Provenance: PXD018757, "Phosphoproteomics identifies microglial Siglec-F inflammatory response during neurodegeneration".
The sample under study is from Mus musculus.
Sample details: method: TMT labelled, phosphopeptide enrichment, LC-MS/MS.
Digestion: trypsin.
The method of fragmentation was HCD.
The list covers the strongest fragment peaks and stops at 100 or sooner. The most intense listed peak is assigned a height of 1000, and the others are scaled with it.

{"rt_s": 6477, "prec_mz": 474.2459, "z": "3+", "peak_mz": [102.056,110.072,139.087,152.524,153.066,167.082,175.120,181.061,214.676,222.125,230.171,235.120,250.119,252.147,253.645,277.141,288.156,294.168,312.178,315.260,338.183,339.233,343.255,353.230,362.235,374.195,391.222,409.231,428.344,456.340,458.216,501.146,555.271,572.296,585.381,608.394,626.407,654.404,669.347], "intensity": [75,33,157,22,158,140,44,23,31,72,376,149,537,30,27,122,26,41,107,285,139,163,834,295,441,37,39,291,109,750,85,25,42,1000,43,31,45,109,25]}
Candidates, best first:
1. (tmt)-IIES(ph)PPHRY - 0.99
Chemical formula: C59[13C]4H99N15[15N]O19P; Theoretical neutral mass: 1419.7115 Da; Share of listed intensity explained: 59%; Bond coverage: 6 of 8; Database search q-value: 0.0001; Source protein: Calsyntenin-3 (Clstn3, Q99JH7); Location: 948-956; Taxon: Mus musculus; Observed mass: 1419.716 Da; Order not shown by the fragments: P6-H7, R8-Y9
Annotated peaks:
102.056: imm(E)
110.072: imm(H)
230.171: tag ion
235.120: internal-PH
294.168: internal-HR
315.260: a(1)
338.183: y(2)
343.255: b(1)
391.222: internal-PHR
428.344: a(2)
456.340: b(2)
458.216: y(3)-NH3
555.271: y(4)-NH3
572.296: y(4)
585.381: b(3)
654.404: b(4)-H3PO4
669.347: y(5)